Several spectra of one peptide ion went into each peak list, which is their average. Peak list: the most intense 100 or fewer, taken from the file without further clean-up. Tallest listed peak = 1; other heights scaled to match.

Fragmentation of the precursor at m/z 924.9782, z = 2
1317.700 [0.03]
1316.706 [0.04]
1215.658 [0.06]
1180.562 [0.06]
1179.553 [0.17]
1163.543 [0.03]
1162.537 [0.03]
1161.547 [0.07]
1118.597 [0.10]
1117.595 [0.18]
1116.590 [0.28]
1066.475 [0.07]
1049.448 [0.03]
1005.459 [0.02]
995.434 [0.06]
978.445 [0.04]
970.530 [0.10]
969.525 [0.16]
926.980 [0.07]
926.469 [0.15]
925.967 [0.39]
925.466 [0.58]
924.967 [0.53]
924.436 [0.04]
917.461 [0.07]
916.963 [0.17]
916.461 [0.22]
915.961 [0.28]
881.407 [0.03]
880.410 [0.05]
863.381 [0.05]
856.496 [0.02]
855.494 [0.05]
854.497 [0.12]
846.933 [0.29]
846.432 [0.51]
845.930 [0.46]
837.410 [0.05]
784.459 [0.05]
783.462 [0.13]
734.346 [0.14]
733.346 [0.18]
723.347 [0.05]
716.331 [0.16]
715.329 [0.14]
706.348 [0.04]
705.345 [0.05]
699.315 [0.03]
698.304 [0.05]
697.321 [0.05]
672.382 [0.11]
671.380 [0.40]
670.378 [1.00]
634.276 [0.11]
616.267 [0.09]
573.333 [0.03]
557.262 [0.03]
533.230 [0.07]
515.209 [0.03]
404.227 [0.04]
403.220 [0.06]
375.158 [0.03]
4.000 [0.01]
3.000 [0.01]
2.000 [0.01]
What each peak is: 670.378 -> y6; 925.466 -> p^2+i; 924.967 -> p^2; 846.432 -> y15^2+i; 845.930 -> y15^2; 671.380 -> y6+i; 925.967 -> p^2+2i; 846.933 -> y15^2+2i; 1116.590 -> y10; 915.961 -> p-18^2; 916.461 -> p-18^2+i; 733.346 -> b7; 1117.595 -> y10+i; 1179.553 -> b11; 916.963 -> p-18^2+2i; 969.525 -> y9; 926.469 -> p^2+3i; 734.346 -> b7+i; 715.329 -> b7-18; 783.462 -> y7; 854.497 -> y8; 634.276 -> b6; 672.382 -> y6+2i; 970.530 -> y9+i; 1118.597 -> y10+2i; 616.267 -> b6-18; 1066.475 -> b10; 917.461 -> p-18^2+3i; 1161.547 -> b11-18; 533.230 -> b5; 1180.562 -> b11+i; 1215.658 -> y11; 995.434 -> b9; 855.494 -> y8+i; 784.459 -> y7+i; 880.410 -> b8; 705.345 -> a7; 863.381 -> b8-17; 706.348 -> a7+i; 1316.706 -> y12; 1317.700 -> y12+i; 1049.448 -> b10-17; 375.158 -> PYN internal; 1163.543 -> b11-18+2i; 881.407 -> b8+i; 1162.537 -> b11-18+i; 573.333 -> y5; 856.496 -> y8+2i
Interpretation: GTPYNTVFDAIPGIVER
Reliability: secure
PTMs: none
Monoisotopic mass: 1847.9418 Da
Intensity explained: 92%
Order not shown by the fragments: G1-T2, P3-N5, G13-R17

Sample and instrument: In terms of species, the sample is from Zea mays. Fragmentation used: CID.